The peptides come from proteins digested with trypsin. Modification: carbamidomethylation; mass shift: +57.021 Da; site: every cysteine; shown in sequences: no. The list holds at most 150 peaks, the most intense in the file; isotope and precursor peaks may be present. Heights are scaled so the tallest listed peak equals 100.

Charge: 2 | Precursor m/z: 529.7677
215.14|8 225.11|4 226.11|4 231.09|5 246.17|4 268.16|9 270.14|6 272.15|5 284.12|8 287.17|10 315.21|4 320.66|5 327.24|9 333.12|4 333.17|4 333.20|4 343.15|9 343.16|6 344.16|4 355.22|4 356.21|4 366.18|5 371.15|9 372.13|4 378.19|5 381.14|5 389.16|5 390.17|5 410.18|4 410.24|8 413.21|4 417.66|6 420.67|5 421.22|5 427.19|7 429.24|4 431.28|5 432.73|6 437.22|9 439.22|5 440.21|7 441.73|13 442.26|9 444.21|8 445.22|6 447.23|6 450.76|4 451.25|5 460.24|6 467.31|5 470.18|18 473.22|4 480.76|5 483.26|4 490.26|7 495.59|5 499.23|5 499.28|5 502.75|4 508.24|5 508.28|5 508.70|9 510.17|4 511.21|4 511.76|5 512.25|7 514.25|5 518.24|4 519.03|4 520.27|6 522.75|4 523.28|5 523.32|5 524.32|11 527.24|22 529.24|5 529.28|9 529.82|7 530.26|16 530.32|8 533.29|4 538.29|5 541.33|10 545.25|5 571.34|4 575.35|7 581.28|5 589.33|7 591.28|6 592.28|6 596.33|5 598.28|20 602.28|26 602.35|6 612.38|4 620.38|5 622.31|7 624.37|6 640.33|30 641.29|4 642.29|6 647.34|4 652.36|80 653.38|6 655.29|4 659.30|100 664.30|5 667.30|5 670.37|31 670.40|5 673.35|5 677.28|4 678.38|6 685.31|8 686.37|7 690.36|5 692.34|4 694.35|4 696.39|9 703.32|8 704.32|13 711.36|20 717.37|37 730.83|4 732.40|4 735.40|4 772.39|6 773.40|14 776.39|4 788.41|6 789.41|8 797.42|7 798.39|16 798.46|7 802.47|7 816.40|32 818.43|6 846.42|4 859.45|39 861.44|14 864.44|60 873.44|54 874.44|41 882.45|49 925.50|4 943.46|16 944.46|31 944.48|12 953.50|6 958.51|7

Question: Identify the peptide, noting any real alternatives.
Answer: ELIKGEPDAS
ID confidence: 0.99

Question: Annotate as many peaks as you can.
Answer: 215.14 is a2, 343.16 is y7-18^2+, 356.21 is b3, 371.15 is y4-18, 389.16 is y4, 432.73 is b8-18^2+, 441.73 is b8^2+, 523.32 is b5-18, 541.33 is b5, 652.36 is b6-18, 670.37 is b6, 685.31 is y7-18, 703.32 is y7, 798.39 is y8-18, 816.40 is y8, 864.44 is b8-18, 882.45 is b8

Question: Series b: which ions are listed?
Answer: b3, b5, b6 and b8.

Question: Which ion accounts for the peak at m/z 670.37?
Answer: The ion b6 gives the peak at m/z 670.37; it corresponds to the first 6 residues (ELIKGE), charge 1+.

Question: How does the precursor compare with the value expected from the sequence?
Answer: m/z calculated: 529.7719. Resulting error: -7.8 ppm.

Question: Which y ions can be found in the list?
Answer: y4, y7 and y8.